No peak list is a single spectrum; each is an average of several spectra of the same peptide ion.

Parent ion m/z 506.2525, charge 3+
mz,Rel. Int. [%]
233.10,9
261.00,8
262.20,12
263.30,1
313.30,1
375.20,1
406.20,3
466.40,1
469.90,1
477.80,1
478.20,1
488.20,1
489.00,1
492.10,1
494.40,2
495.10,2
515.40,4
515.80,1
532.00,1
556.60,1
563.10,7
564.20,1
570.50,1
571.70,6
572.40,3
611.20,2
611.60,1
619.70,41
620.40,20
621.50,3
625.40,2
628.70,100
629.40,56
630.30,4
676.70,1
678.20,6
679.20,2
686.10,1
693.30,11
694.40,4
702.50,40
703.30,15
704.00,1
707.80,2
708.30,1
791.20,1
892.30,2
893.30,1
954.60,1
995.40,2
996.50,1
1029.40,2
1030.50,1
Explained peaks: 233.10 a2 | 261.00 b2 | 262.20 y2 | 515.40 y8^2 | 563.10 y4 | 564.20 y4 isotope | 571.70 y9^2 | 625.40 b5 | 628.70 y10^2 or b10^2 | 678.20 y5 | 679.20 y5 isotope | 693.30 y11-H2O^2 | 702.50 y11^2 | 892.30 y7 | 893.30 y7 isotope
Sequence: LFNIHTLDWDDK
How sure: confident
Other candidates: none
Modified residues: none
Intensity explained: 53%
Bond coverage: 8 of 11
Organism: Escherichia coli
Residues the ladder does not order: T6-L7, W9-D10, D11-K12

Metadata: The sample originates from Escherichia coli. Peptides were fragmented with CID. Fragment tolerance: 0.5 m/z.